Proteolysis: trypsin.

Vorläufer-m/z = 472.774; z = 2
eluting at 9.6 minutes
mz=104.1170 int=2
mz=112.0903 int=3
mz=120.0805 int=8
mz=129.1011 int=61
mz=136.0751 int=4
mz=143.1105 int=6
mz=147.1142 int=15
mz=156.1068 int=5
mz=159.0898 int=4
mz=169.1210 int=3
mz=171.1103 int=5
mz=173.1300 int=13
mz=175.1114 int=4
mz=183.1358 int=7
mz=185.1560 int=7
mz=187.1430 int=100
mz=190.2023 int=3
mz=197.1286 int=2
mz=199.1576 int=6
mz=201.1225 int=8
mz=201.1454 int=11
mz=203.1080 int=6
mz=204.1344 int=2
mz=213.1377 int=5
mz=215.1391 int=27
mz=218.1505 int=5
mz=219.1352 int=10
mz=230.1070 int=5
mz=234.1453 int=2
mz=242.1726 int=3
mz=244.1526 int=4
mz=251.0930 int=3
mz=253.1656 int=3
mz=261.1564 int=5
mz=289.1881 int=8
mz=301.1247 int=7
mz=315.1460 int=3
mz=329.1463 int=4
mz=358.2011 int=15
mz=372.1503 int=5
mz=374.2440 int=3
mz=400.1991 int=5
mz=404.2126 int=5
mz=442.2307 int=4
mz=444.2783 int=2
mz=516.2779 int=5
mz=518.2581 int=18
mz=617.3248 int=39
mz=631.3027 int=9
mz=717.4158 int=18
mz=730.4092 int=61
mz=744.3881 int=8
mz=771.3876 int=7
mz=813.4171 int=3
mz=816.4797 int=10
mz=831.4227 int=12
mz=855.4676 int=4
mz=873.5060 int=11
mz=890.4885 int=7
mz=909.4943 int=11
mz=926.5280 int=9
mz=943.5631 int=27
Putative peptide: TLIVNDAAK
Conf.: confident
Modified residues: none | Calculated mass: 943.5338 Da | Intensity explained: 53% | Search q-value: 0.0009 | Precursor neutral mass: 943.533 Da | Cleavage: one end was not made by the enzyme | Stretches of unproven order: T1-L2
Labelled peaks: 187.1430 a2 | 730.4092 y7 | 129.1011 y1-H2O | 617.3248 y6 | 215.1391 b2 | 518.2581 y5 | 147.1142 y1 | 201.1225 y2-NH3 | 289.1881 y3 | 404.2126 y4 | 372.1503 internal NDAA | 218.1505 y2 | 329.1463 internal VND | 442.2307 internal IVND | 197.1286 b2-H2O